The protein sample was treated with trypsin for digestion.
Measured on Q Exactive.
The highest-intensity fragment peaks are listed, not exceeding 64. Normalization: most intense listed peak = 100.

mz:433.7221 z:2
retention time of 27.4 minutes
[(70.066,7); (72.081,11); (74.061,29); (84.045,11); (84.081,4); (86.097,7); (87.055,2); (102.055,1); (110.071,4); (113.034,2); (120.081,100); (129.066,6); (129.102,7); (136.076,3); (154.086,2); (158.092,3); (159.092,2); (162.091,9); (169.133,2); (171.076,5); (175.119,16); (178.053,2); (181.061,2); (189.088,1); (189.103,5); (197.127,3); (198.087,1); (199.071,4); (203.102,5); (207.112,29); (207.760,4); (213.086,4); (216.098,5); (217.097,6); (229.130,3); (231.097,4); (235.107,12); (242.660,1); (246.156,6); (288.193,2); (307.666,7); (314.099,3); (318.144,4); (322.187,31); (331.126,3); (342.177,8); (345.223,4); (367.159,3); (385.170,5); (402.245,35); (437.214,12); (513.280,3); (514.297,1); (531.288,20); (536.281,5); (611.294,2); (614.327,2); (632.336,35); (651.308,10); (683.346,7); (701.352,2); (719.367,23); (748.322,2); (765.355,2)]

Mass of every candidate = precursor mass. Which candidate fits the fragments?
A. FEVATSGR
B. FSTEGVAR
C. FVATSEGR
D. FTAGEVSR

B fits best.

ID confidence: 99%
Peak identities: 72.081 [immonium V]; 74.061 [immonium T]; 84.045 [immonium E-H2O]; 102.055 [immonium E]; 120.081 [immonium F]; 158.092 [y1-NH3]; 171.076 [internal ST-H2O]; 175.119 [y1]; 189.088 [internal ST]; 203.102 [internal TE-CO]; 207.112 [a2]; 213.086 [internal TE-H2O]; 217.097 [b2-H2O]; 229.130 [y2-NH3]; 231.097 [internal TE]; 235.107 [b2]; 246.156 [y2]; 307.666 [y6-H2O++]; 318.144 [b3-H2O]; 345.223 [y3]; 402.245 [y4]; 513.280 [y5-H2O]; 531.288 [y5]; 614.327 [y6-H2O]; 632.336 [y6]; 701.352 [y7-H2O]; 719.367 [y7]
Probable second peptide in the scan: TNDVDFR, charge 2, m/z 433.70; its peaks: 216.098 [b2]; 322.187 [y2]; 331.126 [b3]; 437.214 [y3]; 536.281 [y4]; 651.308 [y5]; 765.355 [y6]